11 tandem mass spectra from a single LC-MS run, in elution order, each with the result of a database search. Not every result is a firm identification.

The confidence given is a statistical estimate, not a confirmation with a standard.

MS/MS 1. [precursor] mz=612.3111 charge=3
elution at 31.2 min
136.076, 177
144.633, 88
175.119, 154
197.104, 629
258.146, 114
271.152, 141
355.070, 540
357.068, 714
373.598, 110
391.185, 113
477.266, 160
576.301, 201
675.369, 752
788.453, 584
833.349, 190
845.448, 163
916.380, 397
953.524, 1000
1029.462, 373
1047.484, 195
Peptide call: YGTDHTSATLIVK[+57.0215]DEK
Probability correct: 35%
Competing matches: anything else, 65%
Measured neutral mass: 1833.911 Da
Peak identities:
* 391.185 = y3
* 576.301 = y4
* 675.369 = y5
* 788.453 = y6
* 833.349 = b8
* 1047.484 = b10
* 258.146 = y2-H2O
* 916.380 = b9-H2O
* 1029.462 = b10-H2O
* 136.076 = immonium Y

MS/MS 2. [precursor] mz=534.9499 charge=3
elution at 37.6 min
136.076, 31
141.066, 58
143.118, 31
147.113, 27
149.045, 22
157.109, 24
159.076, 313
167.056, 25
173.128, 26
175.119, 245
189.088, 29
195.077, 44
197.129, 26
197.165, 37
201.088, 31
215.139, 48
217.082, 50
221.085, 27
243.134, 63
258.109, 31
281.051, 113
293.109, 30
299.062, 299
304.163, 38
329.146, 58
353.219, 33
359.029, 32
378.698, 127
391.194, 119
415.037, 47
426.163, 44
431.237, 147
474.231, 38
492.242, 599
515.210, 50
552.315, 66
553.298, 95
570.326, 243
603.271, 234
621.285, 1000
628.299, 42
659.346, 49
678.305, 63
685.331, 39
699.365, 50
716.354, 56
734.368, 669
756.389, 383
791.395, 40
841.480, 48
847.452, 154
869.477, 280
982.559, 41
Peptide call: KLAEQE[+57.0215]LIETSER
Probability correct: 70%
Competing matches: anything else, 30%
Measured neutral mass: 1601.828 Da
Peak identities:
* 175.119 = y1
* 304.163 = y2
* 391.194 = y3
* 492.242 = y4
* 621.285 = y5
* 734.368 = y6
* 847.452 = y7
* 570.326 = b5
* 756.389 = b6
* 378.698 = b6++
* 869.477 = b7
* 982.559 = b8
* 157.109 = y1-H2O
* 474.231 = y4-H2O
* 603.271 = y5-H2O
* 716.354 = y6-H2O
* 552.315 = b5-H2O
* 553.298 = b5-NH3
* 841.480 = a7
* 189.088 = int TS
* 201.088 = int AE
* 215.139 = int IE-CO
* 217.082 = int SE
* 243.134 = int IE
* 258.109 = int EQ
* 329.146 = int AEQ
* 515.210 = int AEQE[+57.0215]

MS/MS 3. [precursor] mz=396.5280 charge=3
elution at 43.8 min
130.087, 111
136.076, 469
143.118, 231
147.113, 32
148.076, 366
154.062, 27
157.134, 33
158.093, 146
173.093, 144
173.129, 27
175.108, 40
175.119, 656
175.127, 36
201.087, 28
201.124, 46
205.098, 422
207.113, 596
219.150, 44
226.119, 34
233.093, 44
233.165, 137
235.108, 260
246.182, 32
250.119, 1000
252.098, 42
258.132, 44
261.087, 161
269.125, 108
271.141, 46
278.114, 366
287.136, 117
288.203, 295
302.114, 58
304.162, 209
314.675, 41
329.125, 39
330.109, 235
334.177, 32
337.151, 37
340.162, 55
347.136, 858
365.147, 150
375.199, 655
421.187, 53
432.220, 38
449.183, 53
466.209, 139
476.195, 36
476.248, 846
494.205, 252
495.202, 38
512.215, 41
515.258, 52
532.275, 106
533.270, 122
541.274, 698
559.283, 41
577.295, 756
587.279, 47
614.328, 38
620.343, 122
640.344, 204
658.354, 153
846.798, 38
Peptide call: [+57.0215]-GYSFVTTAER
Probability correct: 70%
Competing matches: anything else, 30%
Measured neutral mass: 1186.562 Da
Peak identities:
* 175.119 = y1
* 304.162 = y2
* 375.199 = y3
* 476.248 = y4
* 577.295 = y5
* 278.114 = b2
* 365.147 = b3
* 512.215 = b4
* 158.093 = y1-NH3
* 287.136 = y2-NH3
* 559.283 = y5-H2O
* 658.354 = y6-H2O
* 347.136 = b3-H2O
* 494.205 = b4-H2O
* 250.119 = a2
* 337.151 = a3
* 173.093 = int TA
* 173.129 = int VT-CO
* 201.087 = int AE
* 201.124 = int VT
* 207.113 = int SF-CO
* 235.108 = int SF
* 334.177 = int SFV
* 136.076 = immonium Y

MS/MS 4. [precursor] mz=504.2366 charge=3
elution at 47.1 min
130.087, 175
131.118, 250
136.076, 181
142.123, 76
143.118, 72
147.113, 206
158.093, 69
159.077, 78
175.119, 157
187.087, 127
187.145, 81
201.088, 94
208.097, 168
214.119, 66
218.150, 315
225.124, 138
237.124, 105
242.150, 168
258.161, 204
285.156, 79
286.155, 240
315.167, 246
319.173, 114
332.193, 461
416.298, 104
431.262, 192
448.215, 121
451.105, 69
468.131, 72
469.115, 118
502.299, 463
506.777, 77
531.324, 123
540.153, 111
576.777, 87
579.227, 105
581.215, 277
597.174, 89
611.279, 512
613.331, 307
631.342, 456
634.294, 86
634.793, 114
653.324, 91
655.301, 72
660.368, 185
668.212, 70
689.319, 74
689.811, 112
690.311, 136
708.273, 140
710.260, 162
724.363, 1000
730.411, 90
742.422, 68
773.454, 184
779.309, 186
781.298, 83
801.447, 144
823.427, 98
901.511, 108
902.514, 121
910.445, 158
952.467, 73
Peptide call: LQDAEEAVEAVNAK + an aluminium ion in place of three protons (+23.958 Da) (site open)
Probability correct: 90%
Measured neutral mass: 1509.688 Da
Peak identities:
* 147.113 = y1
* 218.150 = y2
* 332.193 = y3
* 431.262 = y4
* 502.299 = y5
* 631.342 = y6
* 730.411 = y7
* 801.447 = y8
* 242.150 = b2
* 581.215 = b5
* 710.260 = b6
* 781.298 = b7
* 130.087 = y1-NH3
* 315.167 = y3-NH3
* 613.331 = y6-H2O
* 690.311 = y13-H2O++
* 225.124 = b2-NH3
* 285.156 = int AVN
* 468.131 = int QD[+23.9581]AE
* 469.115 = int D[+23.9581]AEE

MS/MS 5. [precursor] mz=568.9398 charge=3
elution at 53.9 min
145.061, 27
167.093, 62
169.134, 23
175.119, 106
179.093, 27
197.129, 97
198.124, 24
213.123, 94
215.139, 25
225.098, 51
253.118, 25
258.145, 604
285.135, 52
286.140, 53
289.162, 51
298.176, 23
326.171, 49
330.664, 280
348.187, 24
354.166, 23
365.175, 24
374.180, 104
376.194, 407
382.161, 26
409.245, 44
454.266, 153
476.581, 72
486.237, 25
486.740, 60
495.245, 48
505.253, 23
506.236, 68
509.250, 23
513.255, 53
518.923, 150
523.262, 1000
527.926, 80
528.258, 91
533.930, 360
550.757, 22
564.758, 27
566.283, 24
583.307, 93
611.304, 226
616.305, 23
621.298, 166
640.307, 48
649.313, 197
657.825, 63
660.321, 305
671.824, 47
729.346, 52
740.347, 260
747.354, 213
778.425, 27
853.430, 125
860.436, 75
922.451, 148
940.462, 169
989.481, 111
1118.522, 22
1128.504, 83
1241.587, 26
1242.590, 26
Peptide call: unidentified
Measured neutral mass: 1703.798 Da

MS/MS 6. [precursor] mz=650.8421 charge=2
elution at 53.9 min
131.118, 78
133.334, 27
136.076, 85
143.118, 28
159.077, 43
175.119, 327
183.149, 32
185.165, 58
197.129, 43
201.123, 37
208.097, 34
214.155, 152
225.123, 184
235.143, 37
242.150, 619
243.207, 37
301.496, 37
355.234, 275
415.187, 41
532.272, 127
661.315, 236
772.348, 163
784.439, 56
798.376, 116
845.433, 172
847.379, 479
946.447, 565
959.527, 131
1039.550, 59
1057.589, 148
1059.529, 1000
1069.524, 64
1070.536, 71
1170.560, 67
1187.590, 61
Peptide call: IQLVE[+57.0215]EELDR
Probability correct: 75%
Competing matches: anything else, 25%
Measured neutral mass: 1299.670 Da
Peak identities:
* 175.119 = y1
* 532.272 = y4
* 661.315 = y5
* 847.379 = y6
* 946.447 = y7
* 1059.529 = y8
* 1187.590 = y9
* 242.150 = b2
* 355.234 = b3
* 415.187 = y6-H2O++
* 1170.560 = y9-NH3
* 225.123 = b2-NH3
* 214.155 = a2

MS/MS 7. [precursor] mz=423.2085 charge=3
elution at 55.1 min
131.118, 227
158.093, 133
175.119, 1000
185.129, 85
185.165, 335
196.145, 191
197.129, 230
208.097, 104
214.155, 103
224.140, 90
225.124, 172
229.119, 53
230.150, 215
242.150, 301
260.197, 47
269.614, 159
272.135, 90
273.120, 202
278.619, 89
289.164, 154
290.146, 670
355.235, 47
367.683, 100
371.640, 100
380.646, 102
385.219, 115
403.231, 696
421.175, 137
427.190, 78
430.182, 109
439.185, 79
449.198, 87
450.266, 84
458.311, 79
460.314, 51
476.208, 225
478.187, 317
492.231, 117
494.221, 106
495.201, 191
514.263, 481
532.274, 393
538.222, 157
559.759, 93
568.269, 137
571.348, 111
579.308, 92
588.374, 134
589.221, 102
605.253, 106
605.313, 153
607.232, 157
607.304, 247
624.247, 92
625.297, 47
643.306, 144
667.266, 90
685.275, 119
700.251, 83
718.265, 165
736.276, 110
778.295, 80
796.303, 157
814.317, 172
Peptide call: IQLVEEELDR with an aluminium ion in place of three protons (+23.958 Da) (unlocalised)
Probability correct: 90%
Measured neutral mass: 1266.604 Da
Peak identities:
* 175.119 = y1
* 290.146 = y2
* 403.231 = y3
* 532.274 = y4
* 814.317 = y6
* 242.150 = b2
* 355.235 = b3
* 607.304 = b5
* 158.093 = y1-NH3
* 272.135 = y2-H2O
* 273.120 = y2-NH3
* 385.219 = y3-H2O
* 514.263 = y4-H2O
* 643.306 = y5-H2O
* 796.303 = y6-H2O
* 224.140 = b2-H2O
* 225.124 = b2-NH3
* 214.155 = a2
* 579.308 = a5
* 229.119 = int LD
* 494.221 = int QLVE[+23.9581]
* 495.201 = int LVE[+23.9581]E

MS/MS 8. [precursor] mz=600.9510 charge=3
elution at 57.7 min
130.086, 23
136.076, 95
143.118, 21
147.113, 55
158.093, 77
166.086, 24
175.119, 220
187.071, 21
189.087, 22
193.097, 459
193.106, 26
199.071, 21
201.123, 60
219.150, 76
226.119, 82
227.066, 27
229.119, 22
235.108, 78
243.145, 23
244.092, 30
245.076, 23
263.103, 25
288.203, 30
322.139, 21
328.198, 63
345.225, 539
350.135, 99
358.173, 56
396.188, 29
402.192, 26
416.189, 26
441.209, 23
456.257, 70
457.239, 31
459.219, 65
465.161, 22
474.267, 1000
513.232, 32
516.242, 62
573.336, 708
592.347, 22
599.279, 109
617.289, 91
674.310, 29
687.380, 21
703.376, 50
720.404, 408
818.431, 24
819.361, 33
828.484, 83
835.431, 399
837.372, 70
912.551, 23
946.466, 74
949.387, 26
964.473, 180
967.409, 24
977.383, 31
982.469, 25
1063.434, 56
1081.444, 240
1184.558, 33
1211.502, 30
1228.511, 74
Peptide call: unidentified
Measured neutral mass: 1799.831 Da

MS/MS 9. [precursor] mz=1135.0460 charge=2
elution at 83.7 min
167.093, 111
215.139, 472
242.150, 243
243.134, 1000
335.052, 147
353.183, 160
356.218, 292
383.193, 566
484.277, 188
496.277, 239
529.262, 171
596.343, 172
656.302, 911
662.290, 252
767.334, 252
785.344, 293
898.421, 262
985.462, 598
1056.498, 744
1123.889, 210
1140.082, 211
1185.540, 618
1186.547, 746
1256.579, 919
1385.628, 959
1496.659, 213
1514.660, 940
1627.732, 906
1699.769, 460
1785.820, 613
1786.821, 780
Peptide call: LELQSALEEAEASLEH[+57.0215]EEGK
Probability correct: 50%
Competing matches: LELQSALEEAEASLEHE[+57.0215]EGK, 10%; LELQSALEEAEASLEHEE[+57.0215]GK, 10%; anything else, 30%
Same sequence; the site is what is uncertain.
Measured neutral mass: 2268.077 Da
Peak identities, taking the likeliest candidate:
* 656.302 = y5
* 785.344 = y6
* 898.421 = y7
* 985.462 = y8
* 1056.498 = y9
* 1185.540 = y10
* 1256.579 = y11
* 1385.628 = y12
* 1514.660 = y13
* 1627.732 = y14
* 1785.820 = y16
* 243.134 = b2
* 356.218 = b3
* 484.277 = b4
* 767.334 = y6-H2O
* 1496.659 = y13-H2O
* 215.139 = a2
* 242.150 = int LQ
* 1186.547 = y10 iso1
* 1786.821 = y16 iso1

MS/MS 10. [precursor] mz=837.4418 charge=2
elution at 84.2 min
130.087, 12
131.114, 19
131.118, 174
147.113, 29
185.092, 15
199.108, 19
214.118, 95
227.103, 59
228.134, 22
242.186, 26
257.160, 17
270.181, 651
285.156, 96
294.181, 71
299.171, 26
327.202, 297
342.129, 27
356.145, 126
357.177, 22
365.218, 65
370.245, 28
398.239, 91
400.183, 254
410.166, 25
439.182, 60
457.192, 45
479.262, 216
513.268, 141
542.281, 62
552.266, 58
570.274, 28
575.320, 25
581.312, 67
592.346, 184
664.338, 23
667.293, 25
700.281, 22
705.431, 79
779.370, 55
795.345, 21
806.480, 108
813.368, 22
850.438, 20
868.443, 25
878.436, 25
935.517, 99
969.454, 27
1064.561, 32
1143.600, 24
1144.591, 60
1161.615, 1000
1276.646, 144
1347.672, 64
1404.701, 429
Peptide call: LK[+27.9949]GADPEETILNAFK
Probability correct: 90%
Chemical formula: C75H120N18O25 | Error: +1.1 ppm | Measured neutral mass: 1672.869 Da
Peak identities:
* 147.113 = y1
* 294.181 = y2
* 365.218 = y3
* 479.262 = y4
* 592.346 = y5
* 705.431 = y6
* 806.480 = y7
* 935.517 = y8
* 1064.561 = y9
* 1161.615 = y10
* 581.312 = y10++
* 1276.646 = y11
* 1347.672 = y12
* 1404.701 = y13
* 270.181 = b2
* 327.202 = b3
* 398.239 = b4
* 513.268 = b5
* 969.454 = b9
* 130.087 = y1-NH3
* 575.320 = y5-NH3
* 1143.600 = y10-H2O
* 1144.591 = y10-NH3
* 242.186 = a2
* 370.245 = a4
* 199.108 = int PE-CO
* 214.118 = int K[+27.9949]G
* 227.103 = int PE
* 228.134 = int LN
* 285.156 = int K[+27.9949]GA
* 299.171 = int LNA
* 342.129 = int DPE
* 356.145 = int PEE
* 400.183 = int K[+27.9949]GAD
* 457.192 = int PEET
* 570.274 = int PEETI

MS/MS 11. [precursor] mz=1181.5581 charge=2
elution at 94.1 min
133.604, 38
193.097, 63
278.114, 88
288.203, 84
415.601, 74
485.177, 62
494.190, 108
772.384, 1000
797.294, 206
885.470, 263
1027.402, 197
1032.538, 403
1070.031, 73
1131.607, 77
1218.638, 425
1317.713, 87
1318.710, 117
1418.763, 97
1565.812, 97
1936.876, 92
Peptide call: [+57.0215]-YGSETSDFTVSVFIPEEELR
Probability correct: 70%
Competing matches: anything else, 30%
Measured neutral mass: 2361.102 Da
Peak identities:
* 288.203 = y2
* 772.384 = y6
* 885.470 = y7
* 1032.538 = y8
* 1131.607 = y9
* 1218.638 = y10
* 1317.713 = y11
* 1418.763 = y12
* 1565.812 = y13
* 278.114 = b2
* 494.190 = b4
* 797.294 = b7
* 1027.402 = b9-H2O
* 193.097 = a1
* 1318.710 = y11 iso1

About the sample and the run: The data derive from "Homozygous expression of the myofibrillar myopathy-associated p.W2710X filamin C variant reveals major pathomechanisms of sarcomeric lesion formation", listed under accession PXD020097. The sample comes from Mus musculus. Proteins were subjected to digestion with trypsin. The data come from Q Exactive.